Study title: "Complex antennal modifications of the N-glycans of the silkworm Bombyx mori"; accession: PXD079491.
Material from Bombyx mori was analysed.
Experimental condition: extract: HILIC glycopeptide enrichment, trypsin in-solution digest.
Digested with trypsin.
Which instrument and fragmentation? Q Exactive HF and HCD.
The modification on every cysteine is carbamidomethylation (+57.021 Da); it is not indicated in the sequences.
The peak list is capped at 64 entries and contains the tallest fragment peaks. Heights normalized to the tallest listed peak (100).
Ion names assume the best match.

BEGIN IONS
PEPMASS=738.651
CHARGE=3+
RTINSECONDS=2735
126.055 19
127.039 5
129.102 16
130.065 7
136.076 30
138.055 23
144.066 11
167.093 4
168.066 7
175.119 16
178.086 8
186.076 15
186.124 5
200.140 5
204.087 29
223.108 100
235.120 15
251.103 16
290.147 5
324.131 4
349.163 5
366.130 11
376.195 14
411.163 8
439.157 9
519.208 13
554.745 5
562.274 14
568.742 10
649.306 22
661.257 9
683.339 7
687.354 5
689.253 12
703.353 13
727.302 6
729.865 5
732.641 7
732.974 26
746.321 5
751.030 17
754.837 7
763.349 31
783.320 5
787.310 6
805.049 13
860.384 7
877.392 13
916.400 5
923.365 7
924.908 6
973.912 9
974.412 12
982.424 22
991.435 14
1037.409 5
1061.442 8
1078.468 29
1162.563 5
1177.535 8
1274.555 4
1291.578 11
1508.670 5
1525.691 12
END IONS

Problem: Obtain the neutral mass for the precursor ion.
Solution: First m/z − 1.00728, then × 3: 2212.931 Da.

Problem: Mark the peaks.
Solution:
175.119  y1
376.195  y3
562.274  y4
649.306  y5
763.349  y6
877.392  y7
991.435  y8
1078.468  y9
1177.535  y10
1291.578  y11
1525.691  y13
860.384  y15(2+)
924.908  y16(2+)
982.424  y17(2+)
251.103  b2
366.130  b3
689.253  b6
923.365  b8
1037.409  b9
519.208  b9(2+)
568.742  b10(2+)
783.320  b14(2+)
746.321  y6-NH3
974.412  y8-NH3
1061.442  y9-NH3
1274.555  y11-NH3
1508.670  y13-NH3
754.837  y13-NH3(2+)
916.400  y16-NH3(2+)
973.912  y17-NH3(2+)
223.108  a2
661.257  a6
732.641  p-H2O(3+)
732.974  p-NH3(3+)
235.120  internal HP
324.131  internal EGH
349.163  internal PHN
439.157  internal DEGH
136.076  imm Y

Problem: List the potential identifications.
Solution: SYDEGHPHNVSNNNSWSNR
Probability correct: 99%

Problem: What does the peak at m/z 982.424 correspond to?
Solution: The signal at m/z 982.424 is annotated y17(2+): the last 17 residues (DEGHPHNVSNNNSWSNR), charge 2+.

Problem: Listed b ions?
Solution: b2, b3, b6, b8, b9, b10 and b14.

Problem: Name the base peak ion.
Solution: The peak at m/z 223.108 is assigned to a2, which represents the first 2 residues (SY), charge 1+, minus CO.